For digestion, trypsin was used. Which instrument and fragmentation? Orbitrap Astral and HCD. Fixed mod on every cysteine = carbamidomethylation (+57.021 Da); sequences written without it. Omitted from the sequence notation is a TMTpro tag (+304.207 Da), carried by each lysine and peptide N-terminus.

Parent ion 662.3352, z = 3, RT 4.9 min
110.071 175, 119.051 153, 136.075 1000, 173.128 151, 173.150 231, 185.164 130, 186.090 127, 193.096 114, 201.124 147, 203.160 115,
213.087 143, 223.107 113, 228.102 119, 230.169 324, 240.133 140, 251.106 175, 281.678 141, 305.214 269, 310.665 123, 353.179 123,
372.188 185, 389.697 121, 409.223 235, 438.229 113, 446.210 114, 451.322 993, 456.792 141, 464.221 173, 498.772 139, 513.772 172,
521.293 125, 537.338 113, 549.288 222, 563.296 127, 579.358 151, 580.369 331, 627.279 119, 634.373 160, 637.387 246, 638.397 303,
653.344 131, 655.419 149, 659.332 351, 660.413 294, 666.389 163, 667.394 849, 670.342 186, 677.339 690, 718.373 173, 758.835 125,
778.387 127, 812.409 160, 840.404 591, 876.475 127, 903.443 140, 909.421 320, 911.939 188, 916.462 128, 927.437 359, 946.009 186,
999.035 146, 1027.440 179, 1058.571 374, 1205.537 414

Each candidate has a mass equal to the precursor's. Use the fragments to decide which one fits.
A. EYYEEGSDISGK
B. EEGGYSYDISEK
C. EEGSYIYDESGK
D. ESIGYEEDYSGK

B
The number of matched b and y ions is 1 for A, 9 for B, 2 for C and 3 for D.

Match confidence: near certain
Ion assignments:
mz,ion
136.075,imm(Y)
173.128,internal-IS-CO
201.124,internal-IS
281.678,y2-H2O++
305.214,tag ion
451.322,y1
563.296,b2
580.369,y2
659.332,b4-H2O
667.394,y3
677.339,b4
812.409,a5
840.404,b5
909.421,b6-H2O
927.437,b6
1058.571,y6
1205.537,b8